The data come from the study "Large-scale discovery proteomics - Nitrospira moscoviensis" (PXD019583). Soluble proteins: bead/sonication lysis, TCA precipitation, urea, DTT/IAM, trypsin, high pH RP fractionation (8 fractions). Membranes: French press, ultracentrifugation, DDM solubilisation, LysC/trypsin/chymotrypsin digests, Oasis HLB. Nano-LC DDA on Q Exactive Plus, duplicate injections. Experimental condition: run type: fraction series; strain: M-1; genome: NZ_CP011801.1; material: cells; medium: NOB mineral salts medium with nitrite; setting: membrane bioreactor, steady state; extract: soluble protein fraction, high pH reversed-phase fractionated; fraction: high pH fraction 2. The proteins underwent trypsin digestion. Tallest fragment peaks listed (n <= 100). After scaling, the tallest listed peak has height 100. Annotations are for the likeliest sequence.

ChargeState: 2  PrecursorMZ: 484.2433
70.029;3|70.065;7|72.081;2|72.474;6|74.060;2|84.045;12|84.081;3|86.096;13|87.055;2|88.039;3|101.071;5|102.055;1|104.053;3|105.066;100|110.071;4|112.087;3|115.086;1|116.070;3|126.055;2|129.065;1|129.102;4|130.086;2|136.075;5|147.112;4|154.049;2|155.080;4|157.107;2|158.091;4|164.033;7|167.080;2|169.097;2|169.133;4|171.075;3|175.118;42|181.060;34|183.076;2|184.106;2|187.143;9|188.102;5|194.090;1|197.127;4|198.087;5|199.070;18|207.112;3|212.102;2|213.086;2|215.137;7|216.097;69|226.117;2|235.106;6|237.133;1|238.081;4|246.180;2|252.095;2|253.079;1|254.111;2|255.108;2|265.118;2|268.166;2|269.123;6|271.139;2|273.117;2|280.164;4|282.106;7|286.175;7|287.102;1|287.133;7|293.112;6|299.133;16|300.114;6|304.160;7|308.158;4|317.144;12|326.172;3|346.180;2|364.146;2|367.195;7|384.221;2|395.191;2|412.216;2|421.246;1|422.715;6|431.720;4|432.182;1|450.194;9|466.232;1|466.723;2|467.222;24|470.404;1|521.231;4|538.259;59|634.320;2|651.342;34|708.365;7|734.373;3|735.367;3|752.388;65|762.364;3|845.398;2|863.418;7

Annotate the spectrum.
{"74.060": "imm T", "84.045": "imm E-H2O", "86.096": "imm L/I", "101.071": "imm Q", "102.055": "imm E", "112.087": "imm R-NH3", "136.075": "imm Y", "157.107": "y1-H2O", "158.091": "y1-NH3", "175.118": "y1", "187.143": "TL-CO internal", "188.102": "a2", "197.127": "TL-H2O internal", "198.087": "b2-H2O", "199.070": "b2-NH3", "207.112": "AY-CO internal", "215.137": "TL internal", "216.097": "b2", "235.106": "AY internal", "265.118": "YE-CO internal", "268.166": "TLA-H2O internal", "286.175": "TLA internal", "287.133": "y2-NH3", "293.112": "YE internal", "299.133": "b3-H2O", "300.114": "b3-NH3", "304.160": "y2", "317.144": "b3", "326.172": "y5++", "364.146": "AYE internal", "412.216": "b4-H2O", "431.720": "y7-H2O++", "450.194": "y3-NH3", "467.222": "y3", "521.231": "y4-NH3", "538.259": "y4", "634.320": "y5-NH3", "651.342": "y5", "734.373": "y6-H2O", "735.367": "y6-NH3", "752.388": "y6", "863.418": "y7-NH3"}

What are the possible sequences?
SQTLAYER - 99%